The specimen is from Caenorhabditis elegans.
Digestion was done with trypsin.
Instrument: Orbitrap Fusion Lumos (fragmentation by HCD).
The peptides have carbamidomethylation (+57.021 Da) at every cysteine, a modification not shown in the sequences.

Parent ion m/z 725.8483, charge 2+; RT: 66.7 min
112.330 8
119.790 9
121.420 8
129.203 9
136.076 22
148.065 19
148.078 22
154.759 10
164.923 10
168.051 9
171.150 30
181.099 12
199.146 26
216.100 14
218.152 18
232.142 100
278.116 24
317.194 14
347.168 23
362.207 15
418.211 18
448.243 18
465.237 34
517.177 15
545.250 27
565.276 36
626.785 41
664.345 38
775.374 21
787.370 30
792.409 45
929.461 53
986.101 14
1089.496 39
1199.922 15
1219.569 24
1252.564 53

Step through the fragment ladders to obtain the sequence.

Converting the precursor at m/z 725.8483 (2+) to neutral mass gives 1449.682 Da.

We read the y series from the C-terminus, starting from water plus a proton (19.018):
y2 232.142: +213.124 = a mass that would fit G + R, or N + V
y3 347.168: +115.026 = perhaps D
y4 418.211: +71.043 = A
y5 565.276: +147.065 = F
y6 664.345: +99.069 = V
y7 792.409: +128.064 = Q
y8 929.461: +137.052 = H
y9 1089.496: +160.035 = C(+57.02)
y10 1252.564: +163.068 = Y
Last y ion to whole peptide (MH+): 198.13 = perhaps V + V

Here is the b series, read from the N-terminus and starting from a proton (1.007):
b2 199.146: +198.139 = perhaps V + V
b3 362.207: +163.061 = Y
b ion 787.370: +425.163 = residues not identified by this step
b ion 1219.569: +432.199 = residues not identified by this step
Gap from the last b ion to MH+ - H2O: 213.11 = a mass that would fit G + R, or N + V

Combined: <gap 198.139>YCHQVFA<gap 115.026><gap 213.124>. These steps give only the mass of each gap.

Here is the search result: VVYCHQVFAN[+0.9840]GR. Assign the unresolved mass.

198.139 Da is VV, whose residues add up to 198.137.
115.026 Da is N[+0.9840], whose residues add up to 115.027.
213.124 Da is GR, whose residues add up to 213.123.
Total: 1449.682 Da calculated, 1449.682 Da from the precursor.

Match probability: 0.99
Annotated peaks: Y immonium (136.076); a2+ (171.150); b2+ (199.146); y2+ (232.142); y3+ (347.168); b3+ (362.207); y4+ (418.211); y8++ (465.237); y9++ (545.250); y5+ (565.276); y10++ (626.785); y6+ (664.345); y7-NH3+ (775.374); b6+ (787.370); y7+ (792.409); y8+ (929.461); y9+ (1089.496); b10+ (1219.569); y10+ (1252.564)